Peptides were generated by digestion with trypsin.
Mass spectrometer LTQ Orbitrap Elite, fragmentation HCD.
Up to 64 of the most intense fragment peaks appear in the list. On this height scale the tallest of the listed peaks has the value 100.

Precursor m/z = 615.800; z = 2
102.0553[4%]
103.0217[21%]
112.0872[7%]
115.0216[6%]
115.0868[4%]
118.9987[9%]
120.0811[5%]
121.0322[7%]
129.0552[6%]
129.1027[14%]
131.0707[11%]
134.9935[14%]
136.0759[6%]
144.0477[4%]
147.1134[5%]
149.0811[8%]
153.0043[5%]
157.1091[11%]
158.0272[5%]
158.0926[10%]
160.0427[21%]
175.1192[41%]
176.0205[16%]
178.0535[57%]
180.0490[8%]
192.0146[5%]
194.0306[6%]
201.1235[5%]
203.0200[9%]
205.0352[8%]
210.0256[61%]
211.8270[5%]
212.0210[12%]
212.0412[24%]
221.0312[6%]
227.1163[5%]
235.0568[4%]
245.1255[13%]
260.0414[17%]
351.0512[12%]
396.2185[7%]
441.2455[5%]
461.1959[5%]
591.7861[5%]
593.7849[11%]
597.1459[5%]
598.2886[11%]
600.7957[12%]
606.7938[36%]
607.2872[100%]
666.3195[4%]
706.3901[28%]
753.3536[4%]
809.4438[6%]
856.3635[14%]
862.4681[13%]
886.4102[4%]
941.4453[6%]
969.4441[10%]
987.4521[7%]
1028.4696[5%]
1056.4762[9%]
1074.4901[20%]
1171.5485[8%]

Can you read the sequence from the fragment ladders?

The neutral mass is 1229.585 Da for the 2+ precursor at m/z 615.800.

y series (read from the C-terminus; start 19.018, water plus a proton):
y1 175.1192: +156.1014 = R
y ion 886.4102: +711.2910 = an unread stretch
y ion 987.4521: +101.0419 = T
y ion 1074.4901: +87.0380 = S
Last y ion to MH+: 156.10 = R

b ions: N-terminus first, starting mass one proton (1.007):
b ion 666.3195: +665.3122 = an unread stretch
b ion 753.3536: +87.0341 = S
b ion 856.3635: +103.0099 = C
b ion 969.4441: +113.0806 = L/I
b ion 1056.4762: +87.0321 = S
Interval from the last b ion to the full peptide (MH+ less H2O): 156.11 = R

Across the two ladders, b 666.3195 to the complement of y 886.4102: 321.13 = an unread stretch

The steps fix RST<321.13>SCLSR, where a mass stands for residues that they leave open. I and L are not distinguished.

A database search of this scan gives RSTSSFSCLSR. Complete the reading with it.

SSF weighs 321.132, for the gap of 321.13.
Total: 1229.582 Da calculated, 1229.585 Da from the precursor.

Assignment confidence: 99%
Matched peaks: {"112.0872": "Imm-R-NH3", "120.0811": "Imm-F", "157.1091": "y1-H2O", "158.0926": "y1-NH3", "175.1192": "y1", "227.1163": "b2-NH3", "245.1255": "y2-NH3", "606.7938": "p-H2O²⁺", "607.2872": "p-NH3²⁺", "666.3195": "b6", "753.3536": "b7", "856.3635": "b8", "886.4102": "y8", "969.4441": "b9", "987.4521": "y9", "1056.4762": "b10", "1074.4901": "y10"}